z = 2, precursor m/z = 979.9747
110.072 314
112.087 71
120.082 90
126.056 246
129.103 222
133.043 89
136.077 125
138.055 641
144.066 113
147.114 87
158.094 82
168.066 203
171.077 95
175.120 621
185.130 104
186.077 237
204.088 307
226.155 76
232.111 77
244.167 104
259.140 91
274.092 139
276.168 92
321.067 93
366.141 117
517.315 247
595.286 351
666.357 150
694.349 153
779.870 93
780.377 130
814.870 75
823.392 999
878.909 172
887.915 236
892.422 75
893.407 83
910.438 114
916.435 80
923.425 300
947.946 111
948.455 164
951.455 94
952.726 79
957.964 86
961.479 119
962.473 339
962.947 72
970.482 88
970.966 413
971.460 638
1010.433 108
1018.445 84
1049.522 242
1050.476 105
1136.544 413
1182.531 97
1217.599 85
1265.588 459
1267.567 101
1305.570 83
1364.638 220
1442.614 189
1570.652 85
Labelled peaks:
175.120: y1 +R
276.168: y2 +T
517.315: y4 +QL
1049.522: y9
1136.544: y10 +S
1265.588: y11 +E
1364.638: y12 +V
779.870: y13^2 +H[Carbamidomethyl]
887.915: y15^2 +ES
923.425: y16^2 +A
185.130: b2 +LA
595.286: b5 +ESH[Carbamidomethyl]
694.349: b6 +V
823.392: b7 +E
910.438: b8 +S
1182.531: b11 +ASN
1442.614: b13 +ME
1570.652: b14 +Q
158.094: y1-NH3
259.140: y2-NH3
814.870: y14-NH3^2
878.909: y15-H2O^2
892.422: b8-H2O
1050.476: b10-H2O
666.357: a6
970.966: precursor-H2O^2
971.460: precursor-NH3^2
110.072: Imm-H
112.087: Imm-R-NH3
780.377: y13^2 iso1
Putative IDs:
#1 LAESH[Carbamidomethyl]VESASNMEQLTR 0.40
#2 none of these 0.60

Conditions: The material is from Homo sapiens. The sample: material: integrin adhesion complexes from keratinocytes; time: 72 h culture; extract: DTBP-crosslinked integrin adhesion complex isolation, in-gel trypsin digestion. Protease for the digest: trypsin. Data were collected on Q Exactive HF.